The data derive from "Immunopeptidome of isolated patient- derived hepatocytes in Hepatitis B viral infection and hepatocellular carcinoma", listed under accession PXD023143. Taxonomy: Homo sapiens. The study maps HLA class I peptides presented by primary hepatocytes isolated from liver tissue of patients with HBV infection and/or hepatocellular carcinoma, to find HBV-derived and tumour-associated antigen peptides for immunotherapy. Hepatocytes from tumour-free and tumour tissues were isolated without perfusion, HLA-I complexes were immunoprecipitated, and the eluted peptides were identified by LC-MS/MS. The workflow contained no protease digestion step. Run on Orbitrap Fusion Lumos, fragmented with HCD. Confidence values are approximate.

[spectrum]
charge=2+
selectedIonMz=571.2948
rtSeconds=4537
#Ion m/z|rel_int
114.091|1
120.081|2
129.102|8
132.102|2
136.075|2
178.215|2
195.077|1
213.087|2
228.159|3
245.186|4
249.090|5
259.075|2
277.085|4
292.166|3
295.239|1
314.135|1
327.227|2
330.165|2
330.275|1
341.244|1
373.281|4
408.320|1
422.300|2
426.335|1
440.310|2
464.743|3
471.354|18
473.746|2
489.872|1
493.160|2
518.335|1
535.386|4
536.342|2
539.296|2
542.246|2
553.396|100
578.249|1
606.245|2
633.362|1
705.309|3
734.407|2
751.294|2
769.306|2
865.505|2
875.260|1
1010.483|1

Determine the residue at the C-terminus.
Leucine or isoleucine, L/I.

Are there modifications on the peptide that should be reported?
Yes, this peptide carries oxidation on M1.

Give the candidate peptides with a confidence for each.
M(+15.99)ETDLYKLL
Est. probability: 99%
Competing matches: n/a

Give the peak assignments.
y1 (132.102); y2 (245.186); y3 (373.281); y4 (536.342); y7 (865.505); b2 (277.085); b4 (493.160); b5 (606.245); b6 (769.306); b8 (1010.483); y1-H2O (114.091); y4-H2O (518.335); b2-CH4SO (213.087); b2-H2O (259.075); b3-CH4SO (314.135); b5-CH4SO (542.246); b6-CH4SO (705.309); b6-H2O (751.294); a2 (249.090); a5 (578.249); parent-CH4SO^2+ (539.296); Y immonium (136.075)

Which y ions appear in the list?
y1, y2, y3, y4 and y7.

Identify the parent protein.
Mitogen-activated protein kinase 1 (MAPK1, P28482), residues 108 to 116 (shared; other genes: 1).

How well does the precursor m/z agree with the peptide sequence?
Error in ppm: +1.2 (calculated m/z 571.2941).